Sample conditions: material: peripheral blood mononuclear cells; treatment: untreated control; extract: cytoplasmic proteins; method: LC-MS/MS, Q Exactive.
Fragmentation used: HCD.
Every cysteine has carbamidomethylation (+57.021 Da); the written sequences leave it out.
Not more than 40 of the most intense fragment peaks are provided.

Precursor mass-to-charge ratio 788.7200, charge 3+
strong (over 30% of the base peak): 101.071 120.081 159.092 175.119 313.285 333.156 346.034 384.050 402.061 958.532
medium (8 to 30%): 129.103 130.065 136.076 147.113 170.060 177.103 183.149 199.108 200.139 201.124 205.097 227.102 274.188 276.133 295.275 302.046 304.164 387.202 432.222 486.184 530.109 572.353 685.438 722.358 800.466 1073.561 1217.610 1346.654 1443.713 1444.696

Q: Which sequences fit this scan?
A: GFQVFGVWPEGSDGTDINALVR (prob. 0.90)

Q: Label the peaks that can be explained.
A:
  101.071 imm. Q
  120.081 imm. F
  159.092 imm. W
  175.119 y1
  177.103 a2
  199.108 int(PE-CO)
  205.097 b2
  227.102 int(PE)
  274.188 y2
  276.133 int(FQ)
  304.164 int(VFG)
  333.156 b3
  432.222 b4
  486.184 int(PEGSD)
  572.353 y5
  685.438 y6
  722.358 y14++
  800.466 y7
  958.532 y9
  1073.561 y10
  1217.610 y12
  1346.654 y13
  1443.713 y14